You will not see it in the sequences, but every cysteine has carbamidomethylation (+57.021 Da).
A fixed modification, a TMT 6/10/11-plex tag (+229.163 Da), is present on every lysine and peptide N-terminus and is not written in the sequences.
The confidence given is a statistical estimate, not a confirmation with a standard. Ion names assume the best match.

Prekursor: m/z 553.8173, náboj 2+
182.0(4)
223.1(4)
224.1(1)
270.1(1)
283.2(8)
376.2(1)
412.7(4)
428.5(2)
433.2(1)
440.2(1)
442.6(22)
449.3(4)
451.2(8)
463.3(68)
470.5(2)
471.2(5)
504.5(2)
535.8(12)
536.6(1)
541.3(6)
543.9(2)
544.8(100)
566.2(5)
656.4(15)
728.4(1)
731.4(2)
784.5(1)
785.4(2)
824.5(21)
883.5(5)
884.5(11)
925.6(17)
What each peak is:
precursor-H2O++ 544.8
b6 824.5
b7 925.6
b4 656.4
y2 283.2
y4 451.2
b3 541.3
y5 566.2
y1 182.0
y4-H2O 433.2
Leading candidate: VLVDPATY 99%
PTMs: only the fixed ones | Formula: C49[13C]4H84N9[15N]O15 | Matched intensity: 54% | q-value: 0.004 | Order not shown by the fragments: V1-V3, P5-A6

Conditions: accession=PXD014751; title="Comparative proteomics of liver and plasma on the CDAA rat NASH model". Taxon: Rattus norvegicus. Digest: trypsin. MS instrument: Orbitrap Fusion Lumos | fragmentation: CID. MS2 resolution: low (0.5 m/z tolerance).